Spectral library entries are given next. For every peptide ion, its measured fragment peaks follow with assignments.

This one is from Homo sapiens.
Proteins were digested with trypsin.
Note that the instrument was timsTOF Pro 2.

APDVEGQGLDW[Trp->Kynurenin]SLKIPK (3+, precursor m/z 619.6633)
214.092/5%
343.192/5%
442.270/5%
512.229/5% (b(5))
522.228/6%
571.735/7%
583.248/5%
590.301/16%
605.268/11%
616.378/14%
617.116/9%
623.321/7%
632.372/6%
638.283/5%
656.369/6%
670.334/6%
673.379/13% (y(12)++)
673.824/5%
675.338/8%
685.456/20% (y(6))
687.371/5%
704.333/7%
730.362/10%
747.418/5%
754.333/10% (b(8))
764.361/6%
765.687/5%
788.329/6%
807.420/9% (b(15)++)
815.412/7%
823.851/7%
827.426/6%
844.941/13% (y(15)++)
860.486/7%
864.478/6%
875.531/8% (y(7))
879.895/9%
880.473/6%
881.388/5%
893.950/5%
990.556/27% (y(8))
999.474/13%
1015.442/5%
1102.579/5%
1160.665/8% (y(10))
1206.778/9%
1239.610/29%
1359.637/8%
1382.647/8%
1429.775/5%
1456.770/12% (y(13)-H2O)
1474.796/42% (y(13))
1567.437/6%
1573.867/23% (y(14))
1581.688/11%
1614.835/5%
1623.700/8%
1645.691/15%
1760.928/13%
1785.945/100% (y(16))
1855.941/9%
2027.055/5%
2155.040/6%
2266.002/11%
Confidence: 90%